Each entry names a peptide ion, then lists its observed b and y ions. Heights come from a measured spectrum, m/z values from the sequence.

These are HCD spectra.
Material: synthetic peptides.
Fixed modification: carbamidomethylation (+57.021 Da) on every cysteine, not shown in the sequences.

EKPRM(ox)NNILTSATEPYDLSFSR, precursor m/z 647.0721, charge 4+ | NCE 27
175.12	3	y1
258.14	2	b2
262.15	5	y2
305.17	2	y5 2+
355.20	1	b3
362.68	1	y6 2+
409.22	16	y3
443.71	1	b7 2+
444.22	1	y7 2+
492.74	100	y8 2+
496.25	50	y4
500.26	6	b8 2+
556.80	7	b9 2+
566.95	2	b15 3+
607.32	11	b10 2+
609.34	31	y5
621.31	2	b16 3+
650.84	12	b11 2+
686.36	21	b12 2+
697.35	1	b18 3+
724.36	66	y6
726.36	4	b19 3+
736.88	21	b13 2+
775.38	1	b20 3+
793.89	3	y14 2+
801.40	57	b14 2+
849.93	2	b15 2+
850.43	3	y15 2+
887.43	27	y7
931.46	1	b16 2+
984.48	63	y8
988.97	10	b17 2+
999.50	3	b8
1045.51	1	b18 2+
1112.59	4	b9
1213.64	1	b10
1371.70	1	b12

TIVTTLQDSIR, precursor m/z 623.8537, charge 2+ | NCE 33
175.12	11	y1
215.14	85	b2
288.20	5	y2
309.66	1	y5 2+
314.21	10	b3
366.21	1	y6 2+
375.24	16	y3
415.26	3	b4
416.73	1	y7 2+
467.25	1	y8 2+
490.26	12	y4
516.79	1	y9 2+
618.32	30	y5
731.40	28	y6
832.45	43	y7
933.50	90	y8
1032.57	100	y9
1145.65	1	y10

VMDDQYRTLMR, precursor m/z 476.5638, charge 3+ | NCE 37
175.12	100	y1
231.12	8	b2
306.16	11	y2
338.70	5	y5 2+
346.14	12	b3
419.24	10	y3
420.23	9	y6 2+
484.26	85	y7 2+
541.77	65	y8 2+
599.29	80	y9 2+
664.81	84	y10 2+
839.46	13	y6

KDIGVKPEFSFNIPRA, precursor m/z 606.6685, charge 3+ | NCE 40
244.13	41	b2
246.16	6	y2
343.21	79	y3
357.21	22	b3
414.23	10	b4
456.29	30	y4
513.30	26	b5
570.34	59	y5
589.30	7	y10 2+
641.40	9	b6
653.35	9	y11 2+
717.40	41	y6
731.40	6	y13 2+
804.44	62	y7
951.50	48	y8
1080.55	25	y9
1177.60	100	y10
1305.69	7	y11

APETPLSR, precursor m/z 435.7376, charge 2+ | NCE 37
169.10	23	b2
175.12	20	y1
236.65	12	y4 2+
262.15	10	y2
287.17	2	y5 2+
298.14	6	b3
375.24	10	y3
400.22	11	y7 2+
472.29	100	y4
573.34	73	y5
702.38	73	y6
799.43	10	y7

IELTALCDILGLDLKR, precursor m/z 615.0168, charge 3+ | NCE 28
175.12	5	y1
243.13	64	b2
322.71	1	y5 2+
351.22	2	y6 2+
356.22	8	b3
407.76	2	y7 2+
416.30	4	y3
457.27	4	b4
528.30	5	b5
531.32	5	y4
601.83	12	y10 2+
658.37	21	y11 2+
693.89	31	y12 2+
701.43	15	y6
744.42	57	y13 2+
800.96	100	y14 2+
814.51	12	y7
865.48	35	y15 2+
916.44	4	b8
927.60	4	y8
1042.63	4	y9
1202.66	7	y10

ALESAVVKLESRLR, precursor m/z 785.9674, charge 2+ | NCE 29
175.12	69	y1
185.13	24	b2
288.20	16	y2
314.17	13	b3
401.20	12	b4
451.28	10	y7 2+
472.24	29	b5
500.82	20	y8 2+
531.34	49	y4
550.35	19	y9 2+
571.31	32	b6
585.87	15	y10 2+
629.39	100	y11 2+
660.38	18	y5
670.38	14	b7
693.91	26	y12 2+
750.45	8	y13 2+
773.46	21	y6
901.56	31	y7
911.56	8	b9
1000.63	28	y8
1040.60	17	b10
1099.69	16	y9
1170.73	9	y10
1257.76	7	y11
1283.73	11	b12
1396.82	22	b13

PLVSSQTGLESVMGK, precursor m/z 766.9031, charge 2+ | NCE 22
147.11	21	y1
204.13	33	y2
211.14	100	b2
310.21	72	b3
335.17	36	y3
397.24	27	b4
434.24	6	y4
484.28	7	b5
521.28	24	y5
612.34	27	b6
650.32	19	y6
661.83	28	y13 2+
713.38	20	b7
718.38	15	y14 2+
763.40	10	y7
820.42	42	y8
921.47	51	y9
1012.53	18	b10
1049.53	32	y10
1136.56	39	y11
1198.63	9	b12
1223.59	83	y12
1322.66	52	y13
1329.67	13	b13